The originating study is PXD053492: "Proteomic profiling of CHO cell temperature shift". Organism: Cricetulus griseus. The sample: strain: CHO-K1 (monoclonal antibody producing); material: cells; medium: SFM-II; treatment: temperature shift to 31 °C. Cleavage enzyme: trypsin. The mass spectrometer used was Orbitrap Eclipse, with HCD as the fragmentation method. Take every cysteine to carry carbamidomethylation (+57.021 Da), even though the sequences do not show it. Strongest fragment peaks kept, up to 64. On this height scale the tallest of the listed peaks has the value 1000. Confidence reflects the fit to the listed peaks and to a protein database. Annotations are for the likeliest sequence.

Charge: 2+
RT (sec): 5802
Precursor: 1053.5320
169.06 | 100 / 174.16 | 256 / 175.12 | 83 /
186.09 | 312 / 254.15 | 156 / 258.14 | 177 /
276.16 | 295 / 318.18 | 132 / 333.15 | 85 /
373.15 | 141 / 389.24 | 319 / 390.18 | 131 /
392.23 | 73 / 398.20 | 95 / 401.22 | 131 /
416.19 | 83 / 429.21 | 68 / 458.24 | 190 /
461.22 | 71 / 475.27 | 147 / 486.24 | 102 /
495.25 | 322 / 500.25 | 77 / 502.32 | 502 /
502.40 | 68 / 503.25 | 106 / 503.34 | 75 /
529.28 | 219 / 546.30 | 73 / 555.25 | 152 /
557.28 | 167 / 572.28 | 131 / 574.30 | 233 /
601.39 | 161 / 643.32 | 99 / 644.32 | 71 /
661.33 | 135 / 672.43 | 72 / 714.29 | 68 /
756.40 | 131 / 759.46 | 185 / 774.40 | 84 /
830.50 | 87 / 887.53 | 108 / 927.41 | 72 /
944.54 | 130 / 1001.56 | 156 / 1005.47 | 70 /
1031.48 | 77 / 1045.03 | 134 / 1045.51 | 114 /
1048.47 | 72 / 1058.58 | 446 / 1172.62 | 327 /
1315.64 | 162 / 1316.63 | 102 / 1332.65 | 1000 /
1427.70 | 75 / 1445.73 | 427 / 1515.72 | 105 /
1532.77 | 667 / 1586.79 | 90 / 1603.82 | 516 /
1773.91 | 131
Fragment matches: y2 +EK = 276.16, y3 +I = 389.24, y4 +L = 502.32, y5 +V = 601.39, y6 +A = 672.43, y7 +S = 759.46, y8 +A = 830.50, y10 +GG = 944.54, y11 +G = 1001.56, y12 +G = 1058.58, y13 +N = 1172.62, y14 +C = 1332.65, y15 +I = 1445.73, y16 +S = 1532.77, y17 +A = 1603.82, y19 +GL = 1773.91, b2 +GQ = 186.09, b3 +F = 333.15, b4 +G = 390.18, b5 +L = 503.25, b6 +A = 574.30, b7 +S = 661.33, b8 +I = 774.40, b10 +CN = 1048.47, y2-H2O = 258.14, y14-NH3 = 1315.64, y17-NH3 = 1586.79, b2-NH3 = 169.06, b4-NH3 = 373.15, b5-NH3 = 486.24, b6-NH3 = 557.28, b7-H2O = 643.32, b8-H2O = 756.40, a5 = 475.27, a6 = 546.30, p-NH3 2+ = 1045.03, internal FGL = 318.18
Putative peptide: GQFGLASICNGGGGASAVLIEK
Estimated probability: 0.99
Modified residues: only the fixed ones | Chemical formula: C90H148N26O30S | Precursor mass error: -3.8 ppm | Intensity explained: 73% | Measured neutral mass: 2105.049 Da | Order taken from the database: G1-Q2, E21-K22